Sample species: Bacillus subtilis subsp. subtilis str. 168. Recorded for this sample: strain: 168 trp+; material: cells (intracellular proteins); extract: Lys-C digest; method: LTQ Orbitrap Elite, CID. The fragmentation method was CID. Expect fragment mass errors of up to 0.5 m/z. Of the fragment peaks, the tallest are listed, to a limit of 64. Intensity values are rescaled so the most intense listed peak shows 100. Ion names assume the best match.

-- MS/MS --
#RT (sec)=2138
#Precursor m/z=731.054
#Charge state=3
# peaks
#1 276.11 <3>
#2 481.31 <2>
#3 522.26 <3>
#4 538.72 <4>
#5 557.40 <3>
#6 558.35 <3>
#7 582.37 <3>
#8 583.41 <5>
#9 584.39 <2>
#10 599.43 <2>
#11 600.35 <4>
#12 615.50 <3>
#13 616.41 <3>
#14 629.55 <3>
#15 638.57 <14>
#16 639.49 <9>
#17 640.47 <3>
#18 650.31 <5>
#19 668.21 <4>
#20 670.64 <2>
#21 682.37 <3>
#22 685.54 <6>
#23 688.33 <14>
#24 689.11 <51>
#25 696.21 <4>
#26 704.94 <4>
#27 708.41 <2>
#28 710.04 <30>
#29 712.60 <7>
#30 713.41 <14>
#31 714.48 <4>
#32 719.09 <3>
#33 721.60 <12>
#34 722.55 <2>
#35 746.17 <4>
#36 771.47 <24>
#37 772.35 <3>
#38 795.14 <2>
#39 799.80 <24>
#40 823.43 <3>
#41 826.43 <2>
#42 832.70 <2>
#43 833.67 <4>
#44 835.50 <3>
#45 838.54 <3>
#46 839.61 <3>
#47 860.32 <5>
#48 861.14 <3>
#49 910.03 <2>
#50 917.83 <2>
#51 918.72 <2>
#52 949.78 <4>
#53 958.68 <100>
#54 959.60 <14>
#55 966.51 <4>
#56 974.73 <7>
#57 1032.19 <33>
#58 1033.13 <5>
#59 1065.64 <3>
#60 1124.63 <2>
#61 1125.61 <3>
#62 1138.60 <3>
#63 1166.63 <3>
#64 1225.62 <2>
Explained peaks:
* 910.03 = y16++
* 1032.19 = y18++
* 599.43 = y5-H2O+
* 600.35 = y5-NH3+
* 721.60 = b13-H2O++
* 688.33 = y18+++ or y12-NH3++
* 958.68 = y17++ or b17++
Possible identities:
* KFPVLNTSIDDKTDEVIQ(deam)K	75%
* KFPVLN(deam)TSIDDKTDEVIQK	10%
Protein: Dihydrolipoyllysine-residue acetyltransferase component of pyruvate dehydrogenase complex (pdhC, P21883) | Position in protein: 283-301 | Measured neutral mass: 2190.140 Da